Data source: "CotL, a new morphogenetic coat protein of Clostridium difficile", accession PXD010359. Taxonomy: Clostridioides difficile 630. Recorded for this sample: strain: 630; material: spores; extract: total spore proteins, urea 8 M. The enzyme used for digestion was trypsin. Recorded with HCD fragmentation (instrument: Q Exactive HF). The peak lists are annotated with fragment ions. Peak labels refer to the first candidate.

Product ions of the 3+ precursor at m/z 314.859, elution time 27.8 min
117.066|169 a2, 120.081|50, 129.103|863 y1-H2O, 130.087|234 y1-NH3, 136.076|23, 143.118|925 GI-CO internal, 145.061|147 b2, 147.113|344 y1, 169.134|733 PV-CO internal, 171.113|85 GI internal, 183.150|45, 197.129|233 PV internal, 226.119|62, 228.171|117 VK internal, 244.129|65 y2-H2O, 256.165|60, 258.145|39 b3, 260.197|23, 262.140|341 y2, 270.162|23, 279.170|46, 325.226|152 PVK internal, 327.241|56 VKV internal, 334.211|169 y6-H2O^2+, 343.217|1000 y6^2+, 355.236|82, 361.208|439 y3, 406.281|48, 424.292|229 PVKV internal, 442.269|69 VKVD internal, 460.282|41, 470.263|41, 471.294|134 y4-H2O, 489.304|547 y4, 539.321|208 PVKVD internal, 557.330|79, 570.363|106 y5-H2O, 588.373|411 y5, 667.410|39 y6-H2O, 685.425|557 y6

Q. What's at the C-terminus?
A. Lysine (K)

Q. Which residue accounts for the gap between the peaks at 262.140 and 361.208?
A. The separation is 99.068, consistent with valine (V) at residue mass 99.068.

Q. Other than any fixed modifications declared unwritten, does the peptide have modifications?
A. Negative.

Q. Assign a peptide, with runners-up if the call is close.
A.
#1 SGIPVKVDK (secure, 99%)

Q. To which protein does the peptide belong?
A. Membrane protein (CD630_19290, Q187N8), residues 66 to 74.

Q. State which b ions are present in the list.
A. b2 and b3.

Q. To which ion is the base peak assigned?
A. m/z 343.217 = y6^2+; the last 6 residues (PVKVDK), charge 2+.